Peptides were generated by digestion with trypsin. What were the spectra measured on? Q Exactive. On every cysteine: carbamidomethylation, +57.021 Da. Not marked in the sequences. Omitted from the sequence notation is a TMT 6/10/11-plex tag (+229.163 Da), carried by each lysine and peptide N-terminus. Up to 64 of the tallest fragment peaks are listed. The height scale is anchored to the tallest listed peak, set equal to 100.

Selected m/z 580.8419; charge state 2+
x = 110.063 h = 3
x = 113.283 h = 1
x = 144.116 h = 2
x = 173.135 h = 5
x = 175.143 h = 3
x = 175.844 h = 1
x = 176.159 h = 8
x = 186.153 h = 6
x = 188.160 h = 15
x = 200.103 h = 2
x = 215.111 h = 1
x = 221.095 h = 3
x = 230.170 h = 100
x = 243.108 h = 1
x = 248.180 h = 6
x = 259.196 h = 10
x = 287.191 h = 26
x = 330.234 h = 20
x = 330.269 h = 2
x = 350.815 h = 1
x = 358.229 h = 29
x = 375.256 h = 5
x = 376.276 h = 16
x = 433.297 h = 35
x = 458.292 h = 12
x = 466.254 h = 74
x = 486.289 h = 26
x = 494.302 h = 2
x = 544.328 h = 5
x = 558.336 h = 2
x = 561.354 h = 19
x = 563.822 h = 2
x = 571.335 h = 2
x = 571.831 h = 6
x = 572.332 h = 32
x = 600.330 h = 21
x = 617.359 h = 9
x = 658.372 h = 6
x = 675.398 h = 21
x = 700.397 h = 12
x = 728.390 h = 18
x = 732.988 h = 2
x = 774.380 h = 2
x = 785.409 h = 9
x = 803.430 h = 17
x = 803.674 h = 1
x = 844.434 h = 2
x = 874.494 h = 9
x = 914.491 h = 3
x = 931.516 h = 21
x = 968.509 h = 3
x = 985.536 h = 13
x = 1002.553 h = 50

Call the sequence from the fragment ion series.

The precursor at m/z 580.8419, charge 2+, has a neutral mass of 1159.669 Da.

y ladder, starting at 19.018 for water plus a proton, read from the C-terminus:
y1 376.276: +357.258 = K(+229.16)
y2 433.297: +57.021 = G
y3 561.354: +128.057 = Q
y4 675.398: +114.044 = N
y6 874.494: +199.096 = a gap, perhaps A + Q
The last y ion falls 286.18 short of MH+, which corresponds to G with the terminal +229.16

b series read N-terminus first; origin at a proton (1.007):
b1 287.191: +286.184 = G with the terminal +229.16
b2 358.229: +71.038 = A
b3 486.289: +128.060 = Q
b4 600.330: +114.041 = N
b5 728.390: +128.060 = Q
b6 785.409: +57.019 = G
Remaining mass between the last b ion and MH+ - H2O: 357.26 = K(+229.16)

The matched sequence, GAQNQGK, has a theoretical mass of 1159.672 Da.

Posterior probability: 0.99
Interpreted peaks: y1 (376.28); y2 (433.30); y3 (561.35); y4 (675.40); y6 (874.49); b1 (287.19); b2 (358.23); b3 (486.29); b4 (600.33); b5 (728.39); b6 (785.41); y3-NH3 (544.33); y4-NH3 (658.37); a1 (259.20); a2 (330.23); a3 (458.29); a5 (700.40); precursor-NH3++ (572.33); AQ internal (200.10); QN internal (243.11); intact tag (230.17)